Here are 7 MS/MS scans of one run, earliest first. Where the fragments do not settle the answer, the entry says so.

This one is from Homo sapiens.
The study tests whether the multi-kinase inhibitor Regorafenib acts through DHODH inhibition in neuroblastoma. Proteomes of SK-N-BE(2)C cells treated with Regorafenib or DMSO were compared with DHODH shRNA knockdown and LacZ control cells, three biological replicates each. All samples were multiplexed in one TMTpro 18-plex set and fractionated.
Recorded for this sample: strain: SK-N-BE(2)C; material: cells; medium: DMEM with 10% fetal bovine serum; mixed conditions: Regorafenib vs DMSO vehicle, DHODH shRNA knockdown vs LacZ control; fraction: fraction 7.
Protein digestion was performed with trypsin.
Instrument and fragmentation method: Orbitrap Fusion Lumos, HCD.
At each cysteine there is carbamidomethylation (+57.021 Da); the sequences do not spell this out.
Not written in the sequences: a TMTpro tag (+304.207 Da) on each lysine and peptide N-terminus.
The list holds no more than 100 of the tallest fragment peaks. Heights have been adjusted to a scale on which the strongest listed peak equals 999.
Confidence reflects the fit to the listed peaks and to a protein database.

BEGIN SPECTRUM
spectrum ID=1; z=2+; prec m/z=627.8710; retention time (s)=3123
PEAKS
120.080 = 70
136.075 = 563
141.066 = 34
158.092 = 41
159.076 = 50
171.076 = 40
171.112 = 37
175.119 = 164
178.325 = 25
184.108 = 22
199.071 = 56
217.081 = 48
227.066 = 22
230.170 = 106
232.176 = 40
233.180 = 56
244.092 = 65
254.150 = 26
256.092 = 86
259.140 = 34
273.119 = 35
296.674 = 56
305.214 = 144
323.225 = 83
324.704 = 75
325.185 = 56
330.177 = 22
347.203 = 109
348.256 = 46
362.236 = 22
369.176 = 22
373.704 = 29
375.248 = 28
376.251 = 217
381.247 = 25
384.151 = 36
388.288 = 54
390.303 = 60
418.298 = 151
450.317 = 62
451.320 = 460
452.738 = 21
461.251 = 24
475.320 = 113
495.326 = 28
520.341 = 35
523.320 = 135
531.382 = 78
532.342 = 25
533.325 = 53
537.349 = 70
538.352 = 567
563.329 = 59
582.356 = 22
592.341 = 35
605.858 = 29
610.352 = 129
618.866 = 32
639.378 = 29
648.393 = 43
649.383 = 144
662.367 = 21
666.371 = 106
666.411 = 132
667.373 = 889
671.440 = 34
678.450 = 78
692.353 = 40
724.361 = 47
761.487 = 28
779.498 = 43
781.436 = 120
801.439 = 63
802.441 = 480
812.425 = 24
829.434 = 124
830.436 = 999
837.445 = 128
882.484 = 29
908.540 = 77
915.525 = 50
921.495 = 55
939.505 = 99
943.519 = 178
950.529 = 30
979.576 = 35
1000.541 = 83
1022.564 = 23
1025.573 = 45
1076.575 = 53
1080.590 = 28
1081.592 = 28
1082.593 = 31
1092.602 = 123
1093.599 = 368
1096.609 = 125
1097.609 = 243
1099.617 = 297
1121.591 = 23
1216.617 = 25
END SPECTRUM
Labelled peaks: 175.119 y1+ +R | 347.203 y3+ +AT | 724.361 y6+ +FTE | 837.445 y7+ +L | 418.298 b1+ +I | 531.382 b2+ +L | 678.450 b3+ +F | 779.498 b4+ +T | 908.540 b5+ +E | 979.576 b6+ +A | 158.092 y1-NH3+ | 259.140 y2-NH3+ | 330.177 y3-NH3+ | 761.487 b4-H2O+ | 390.303 a1+ | 618.866 p-H2O++ | 120.080 Imm-F | 305.214 cleaved tag
Best hit: ILFTEATR
Confidence: 0.90
Formula: C51[13C]7H96N12[15N]2O16
Precursor mass error: -2.4 ppm
Neutral mass: 1253.727 Da
Residues whose order the peaks leave open: none

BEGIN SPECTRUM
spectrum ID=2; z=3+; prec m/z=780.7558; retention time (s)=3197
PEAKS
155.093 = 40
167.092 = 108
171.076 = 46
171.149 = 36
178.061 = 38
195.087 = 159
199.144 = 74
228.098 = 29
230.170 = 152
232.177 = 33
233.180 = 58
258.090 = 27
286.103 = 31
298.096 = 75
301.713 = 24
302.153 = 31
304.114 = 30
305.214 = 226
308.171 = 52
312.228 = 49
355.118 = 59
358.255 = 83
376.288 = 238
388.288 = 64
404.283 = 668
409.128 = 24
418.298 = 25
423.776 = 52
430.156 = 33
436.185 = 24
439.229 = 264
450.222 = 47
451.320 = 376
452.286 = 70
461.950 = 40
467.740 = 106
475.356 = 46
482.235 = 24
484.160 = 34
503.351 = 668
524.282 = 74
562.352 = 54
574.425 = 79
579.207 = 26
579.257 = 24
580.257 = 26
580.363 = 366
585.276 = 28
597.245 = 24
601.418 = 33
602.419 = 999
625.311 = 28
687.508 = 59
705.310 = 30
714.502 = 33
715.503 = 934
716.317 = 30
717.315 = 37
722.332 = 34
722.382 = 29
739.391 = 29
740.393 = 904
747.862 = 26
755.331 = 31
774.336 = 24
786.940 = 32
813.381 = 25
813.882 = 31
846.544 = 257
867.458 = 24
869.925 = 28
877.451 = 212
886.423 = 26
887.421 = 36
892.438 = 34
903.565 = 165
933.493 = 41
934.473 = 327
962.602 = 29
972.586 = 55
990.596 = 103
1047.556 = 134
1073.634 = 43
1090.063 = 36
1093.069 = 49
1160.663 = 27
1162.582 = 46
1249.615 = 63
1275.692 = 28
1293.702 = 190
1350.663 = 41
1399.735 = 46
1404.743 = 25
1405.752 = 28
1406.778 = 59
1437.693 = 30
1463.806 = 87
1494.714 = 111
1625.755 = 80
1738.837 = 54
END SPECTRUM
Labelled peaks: 451.320 y1+ +K | 580.363 y2+ +E | 740.393 y3+ +C | 877.451 y4+ +H | 439.229 y4++ | 934.473 y5+ +G | 467.740 y5++ | 1047.556 y6+ +L | 524.282 y6++ | 1162.582 y7+ +D | 1249.615 y8+ +S | 625.311 y8++ | 1350.663 y9+ +T | 1437.693 y10+ +S | 1494.714 y11+ +G | 747.862 y11++ | 1625.755 y12+ +M | 813.381 y12++ | 1738.837 y13+ +L | 869.925 y13++ | 404.283 b1+ +V | 503.351 b2+ +V | 602.419 b3+ +V | 715.503 b4+ +L | 846.544 b5+ +M | 903.565 b6+ +G | 990.596 b7+ +S | 1293.702 b10+ +TSD | 1406.778 b11+ +L | 1463.806 b12+ +G | 562.352 y2-H2O+ | 722.382 y3-H2O+ | 972.586 b7-H2O+ | 1073.634 b8-H2O+ | 1160.663 b9-H2O+ | 1275.692 b10-H2O+ | 376.288 a1+ | 475.356 a2+ | 574.425 a3+ | 687.508 a4+ | 962.602 a7+ | 167.092 internal GH-CO | 171.149 internal VV-CO | 195.087 internal GH | 199.144 internal VV | 286.103 internal TSD-H2O | 298.096 internal HC | 302.153 internal LMG | 304.114 internal TSD | 308.171 internal LGH | 312.228 internal VVL | 355.118 internal GHC | 484.160 internal GHCE | 305.214 cleaved tag | 813.882 y12++ M+1
Best hit: VVVLMGSTSDLGHCEK
Confidence: 0.99
Formula: C88[13C]14H172N22[15N]4O31S2
Precursor mass error: -0.8 ppm
Neutral mass: 2339.246 Da
Residues whose order the peaks leave open: none

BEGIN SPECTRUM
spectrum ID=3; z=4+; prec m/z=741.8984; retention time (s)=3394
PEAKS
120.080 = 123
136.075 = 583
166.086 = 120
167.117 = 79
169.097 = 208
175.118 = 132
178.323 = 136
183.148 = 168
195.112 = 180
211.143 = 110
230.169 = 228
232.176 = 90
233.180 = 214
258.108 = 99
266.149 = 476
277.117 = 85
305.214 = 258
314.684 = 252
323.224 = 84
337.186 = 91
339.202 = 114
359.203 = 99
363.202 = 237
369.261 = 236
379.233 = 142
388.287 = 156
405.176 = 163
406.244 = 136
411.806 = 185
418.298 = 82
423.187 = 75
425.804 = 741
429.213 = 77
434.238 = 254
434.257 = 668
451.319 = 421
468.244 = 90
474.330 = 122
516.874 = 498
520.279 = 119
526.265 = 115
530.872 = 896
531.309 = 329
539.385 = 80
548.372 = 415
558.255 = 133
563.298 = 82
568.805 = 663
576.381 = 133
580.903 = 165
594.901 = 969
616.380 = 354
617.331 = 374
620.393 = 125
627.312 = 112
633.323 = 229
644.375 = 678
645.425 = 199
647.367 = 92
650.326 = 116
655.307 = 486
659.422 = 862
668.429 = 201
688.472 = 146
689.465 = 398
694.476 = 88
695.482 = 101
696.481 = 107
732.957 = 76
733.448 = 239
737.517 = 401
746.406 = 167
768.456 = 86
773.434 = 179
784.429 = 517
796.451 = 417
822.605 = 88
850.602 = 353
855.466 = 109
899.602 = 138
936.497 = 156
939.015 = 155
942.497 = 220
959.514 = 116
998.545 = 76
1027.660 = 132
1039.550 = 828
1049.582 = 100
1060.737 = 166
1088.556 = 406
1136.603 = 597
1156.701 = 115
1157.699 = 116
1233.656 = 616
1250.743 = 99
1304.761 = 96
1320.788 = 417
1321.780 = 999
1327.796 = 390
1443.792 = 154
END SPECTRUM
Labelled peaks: 175.118 y1+ +R | 359.203 y3+ +PS | 784.429 y7+ | 855.466 y8+ +A | 942.497 y9+ +S | 1039.550 y10+ +P | 520.279 y10++ | 1136.603 y11+ +P | 568.805 y11++ | 1233.656 y12+ +P | 617.331 y12++ | 1443.792 y14+ +PL | 939.015 y19++ | 434.257 b1+ +E | 531.309 b2+ +P | 796.451 b5+ +PPA | 959.514 b6+ +Y | 1088.556 b7+ +E | 768.456 a5+ | 266.149 internal PPA | 337.186 internal PAPA | 339.202 internal LQP | 363.202 internal PPPA | 379.233 internal PAPL | 429.213 internal PPAY | 434.238 internal PPAPA | 526.265 internal PPPAY | 558.255 internal PPAYE | 655.307 internal PPPAYE | 136.075 Imm-Y | 305.214 cleaved tag
Best hit: EPPPAYEPPAPAPLPPPSAPSLQPSR
Confidence: 0.99
Formula: C131[13C]7H211N31[15N]2O39
Precursor mass error: -2.4 ppm
Neutral mass: 2963.564 Da
Residues whose order the peaks leave open: P3-A5, P8-A12, P13-L14, P20-Q23, P24-S25

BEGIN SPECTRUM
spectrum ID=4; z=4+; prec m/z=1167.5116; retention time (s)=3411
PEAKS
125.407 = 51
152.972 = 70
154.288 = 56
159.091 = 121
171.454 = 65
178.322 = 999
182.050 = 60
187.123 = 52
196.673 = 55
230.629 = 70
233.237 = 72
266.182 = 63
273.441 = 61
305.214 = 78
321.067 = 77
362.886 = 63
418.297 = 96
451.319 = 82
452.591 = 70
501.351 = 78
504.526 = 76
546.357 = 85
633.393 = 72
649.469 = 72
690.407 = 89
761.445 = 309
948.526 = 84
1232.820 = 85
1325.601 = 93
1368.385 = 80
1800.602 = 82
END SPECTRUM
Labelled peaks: 451.319 y1+ +K | 418.297 b1+ +L | 546.357 b2+ +Q | 633.393 b3+ +S | 690.407 b4+ +G | 761.445 b5+ +A | 159.091 Imm-W | 305.214 cleaved tag
Best hit: LQSGAWGCCPFTQAVCCEDHIHCCPAGFTCDTQK
Confidence: 0.60
Neutral mass: 4666.017 Da

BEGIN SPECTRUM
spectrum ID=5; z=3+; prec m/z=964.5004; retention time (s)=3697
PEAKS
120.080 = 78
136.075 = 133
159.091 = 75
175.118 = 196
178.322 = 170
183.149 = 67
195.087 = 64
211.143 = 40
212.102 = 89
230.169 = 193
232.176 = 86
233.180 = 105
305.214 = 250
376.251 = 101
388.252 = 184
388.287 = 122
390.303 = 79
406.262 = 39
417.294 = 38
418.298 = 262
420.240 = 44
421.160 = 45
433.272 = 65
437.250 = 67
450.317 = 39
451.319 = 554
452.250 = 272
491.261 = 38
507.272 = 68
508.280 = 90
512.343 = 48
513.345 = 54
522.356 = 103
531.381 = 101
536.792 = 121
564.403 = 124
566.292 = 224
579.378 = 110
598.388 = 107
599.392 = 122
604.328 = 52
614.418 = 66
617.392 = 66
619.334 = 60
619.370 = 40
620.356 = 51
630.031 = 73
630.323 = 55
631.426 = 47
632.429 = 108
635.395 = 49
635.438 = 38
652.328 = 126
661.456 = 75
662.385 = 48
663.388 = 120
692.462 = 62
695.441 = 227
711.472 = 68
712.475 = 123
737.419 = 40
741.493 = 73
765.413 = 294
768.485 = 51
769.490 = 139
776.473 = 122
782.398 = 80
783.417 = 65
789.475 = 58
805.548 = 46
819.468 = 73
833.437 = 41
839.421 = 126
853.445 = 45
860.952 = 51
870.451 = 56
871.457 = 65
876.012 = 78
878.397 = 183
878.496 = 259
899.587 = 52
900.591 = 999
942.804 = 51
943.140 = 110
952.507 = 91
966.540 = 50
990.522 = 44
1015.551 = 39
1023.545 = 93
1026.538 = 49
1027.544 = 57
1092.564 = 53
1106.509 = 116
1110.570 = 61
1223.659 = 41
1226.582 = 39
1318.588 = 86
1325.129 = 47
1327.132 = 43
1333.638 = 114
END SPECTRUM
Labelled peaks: 451.319 y1+ +K | 522.356 y2+ +A | 635.438 y3+ +L | 966.540 y6+ +SDE | 420.240 b1+ +D | 652.328 b3+ +MT | 765.413 b4+ +L | 878.496 b5+ +I | 1015.551 b6+ +H | 508.280 b6++ | 536.792 b7++ +G | 737.419 a4+ | 120.080 Imm-F | 136.075 Imm-Y | 305.214 cleaved tag
Best hit: DMTLIHGYFGSTQGLSDELAK
Confidence: 0.90
Formula: C116[13C]14H205N27[15N]4O40S
Precursor mass error: -8.2 ppm
Neutral mass: 2890.479 Da
Residues whose order the peaks leave open: M2-T3, Y8-L15, S16-E18
Apparently also in the isolation window: QGEYGLASICNGGGGASAMLIQK/3 at m/z 964.17, with 579.378 y2+ | 619.334 b3+ | 692.462 y3+ | 782.398 b4+ | 805.548 y4+ | 839.421 b5+ | 952.507 b6+ | 1023.545 b7+ | 1110.570 b8+ | 1223.659 b9+

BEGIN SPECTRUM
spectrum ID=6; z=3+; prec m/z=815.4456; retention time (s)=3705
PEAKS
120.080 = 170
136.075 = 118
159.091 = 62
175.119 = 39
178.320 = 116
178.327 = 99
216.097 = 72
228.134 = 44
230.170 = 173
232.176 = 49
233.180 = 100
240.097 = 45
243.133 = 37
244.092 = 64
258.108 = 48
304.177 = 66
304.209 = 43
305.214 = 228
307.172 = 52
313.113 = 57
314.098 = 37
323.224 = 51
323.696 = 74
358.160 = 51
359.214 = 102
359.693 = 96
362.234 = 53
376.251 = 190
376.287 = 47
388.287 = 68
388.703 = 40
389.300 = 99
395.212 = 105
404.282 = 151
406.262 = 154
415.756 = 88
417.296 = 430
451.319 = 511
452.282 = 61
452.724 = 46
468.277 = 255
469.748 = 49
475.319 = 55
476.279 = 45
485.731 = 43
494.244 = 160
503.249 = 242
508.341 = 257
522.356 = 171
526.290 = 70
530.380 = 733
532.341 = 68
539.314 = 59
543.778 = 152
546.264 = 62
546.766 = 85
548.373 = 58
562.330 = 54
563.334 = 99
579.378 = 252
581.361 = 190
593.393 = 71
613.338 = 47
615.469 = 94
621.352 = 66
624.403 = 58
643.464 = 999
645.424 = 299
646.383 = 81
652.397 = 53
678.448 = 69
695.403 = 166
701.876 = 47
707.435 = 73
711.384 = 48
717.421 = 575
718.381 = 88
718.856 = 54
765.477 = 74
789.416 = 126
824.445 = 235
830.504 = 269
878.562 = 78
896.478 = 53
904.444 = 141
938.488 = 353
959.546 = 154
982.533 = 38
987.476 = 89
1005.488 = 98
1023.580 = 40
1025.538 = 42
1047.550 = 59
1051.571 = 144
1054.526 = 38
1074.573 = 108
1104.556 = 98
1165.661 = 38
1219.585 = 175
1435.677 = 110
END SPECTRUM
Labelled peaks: 451.319 y1+ +K | 508.341 y2+ +G | 579.378 y3+ +A | 678.448 y4+ +V | 765.477 y5+ +S | 878.562 y6+ +I | 362.234 b1+ +G | 476.279 b2+ +N | 718.381 b4+ +NQ | 789.416 b5+ +A | 904.444 b6+ +D | 1005.488 b7+ +T | 1104.556 b8+ +V | 1219.585 b9+ +D | 987.476 b7-H2O+ | 1435.677 b11-H2O+ | 562.330 a3+ | 120.080 Imm-F | 305.214 cleaved tag
Best hit: GNNQADTVDFSIISVAGK
Confidence: 0.99
Formula: C94[13C]14H176N24[15N]4O35
Precursor mass error: -2.2 ppm
Neutral mass: 2443.315 Da
Residues whose order the peaks leave open: N3-Q4, F10-I12

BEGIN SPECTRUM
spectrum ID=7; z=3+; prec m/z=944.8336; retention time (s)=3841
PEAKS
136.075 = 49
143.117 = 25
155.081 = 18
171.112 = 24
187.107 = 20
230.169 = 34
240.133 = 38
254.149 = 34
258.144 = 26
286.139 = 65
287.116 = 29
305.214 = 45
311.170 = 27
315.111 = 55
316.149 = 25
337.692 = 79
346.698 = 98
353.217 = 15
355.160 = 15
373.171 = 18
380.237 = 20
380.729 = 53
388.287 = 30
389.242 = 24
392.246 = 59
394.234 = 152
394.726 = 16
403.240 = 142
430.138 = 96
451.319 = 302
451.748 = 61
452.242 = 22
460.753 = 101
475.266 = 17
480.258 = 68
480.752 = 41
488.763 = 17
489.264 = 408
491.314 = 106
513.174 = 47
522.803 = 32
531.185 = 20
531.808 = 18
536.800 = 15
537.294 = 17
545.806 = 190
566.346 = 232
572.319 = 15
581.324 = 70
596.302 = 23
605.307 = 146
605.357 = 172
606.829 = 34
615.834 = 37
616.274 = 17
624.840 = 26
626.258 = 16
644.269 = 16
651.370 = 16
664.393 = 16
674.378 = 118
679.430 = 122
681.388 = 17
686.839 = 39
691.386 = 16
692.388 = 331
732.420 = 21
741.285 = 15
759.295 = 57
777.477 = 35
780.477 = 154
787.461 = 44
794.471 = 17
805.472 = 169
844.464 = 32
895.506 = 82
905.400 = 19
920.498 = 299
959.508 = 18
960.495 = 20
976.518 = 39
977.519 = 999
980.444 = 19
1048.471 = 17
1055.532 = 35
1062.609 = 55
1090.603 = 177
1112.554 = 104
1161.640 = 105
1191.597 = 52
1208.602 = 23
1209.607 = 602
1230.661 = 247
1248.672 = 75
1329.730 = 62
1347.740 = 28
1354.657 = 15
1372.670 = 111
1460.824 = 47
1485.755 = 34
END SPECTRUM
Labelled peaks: 451.319 y1+ +K | 566.346 y2+ +D | 679.430 y3+ +L | 780.477 y4+ +T | 895.506 y5+ +D | 1055.532 y6+ +C | 1112.554 y7+ +G | 1209.607 y8+ +P | 605.307 y8++ | 1372.670 y9+ +Y | 686.839 y9++ | 1485.755 y10+ +L | 392.246 b1+ +S | 491.314 b2+ +V | 605.357 b3+ +N | 692.388 b4+ +S | 805.472 b5+ +L | 920.498 b6+ +D | 977.519 b7+ +G | 1090.603 b8+ +L | 1161.640 b9+ +A | 1248.672 b10+ +S | 1347.740 b11+ +V | 1460.824 b12+ +L | 1191.597 y8-H2O+ | 596.302 y8-H2O++ | 1354.657 y9-H2O+ | 674.378 b4-H2O+ | 787.461 b5-H2O+ | 959.508 b7-H2O+ | 960.495 b7-NH3+ | 1230.661 b10-H2O+ | 1329.730 b11-H2O+ | 664.393 a4+ | 777.477 a5+ | 1062.609 a8+ | 143.117 internal GL-CO | 155.081 internal PG | 171.112 internal GL | 187.107 internal SV | 240.133 internal ASV-H2O | 258.144 internal ASV | 286.139 internal LDG | 315.111 internal PGC | 316.149 internal SLD | 373.171 internal SLDG | 430.138 internal PGCD | 531.185 internal PGCDT | 644.269 internal PGCDTL | 136.075 Imm-Y | 305.214 cleaved tag
Best hit: SVNSLDGLASVLYPGCDTLDK
Confidence: 0.99
Formula: C111[13C]14H204N26[15N]4O41S
Precursor mass error: -2.9 ppm
Neutral mass: 2831.479 Da
Residues whose order the peaks leave open: none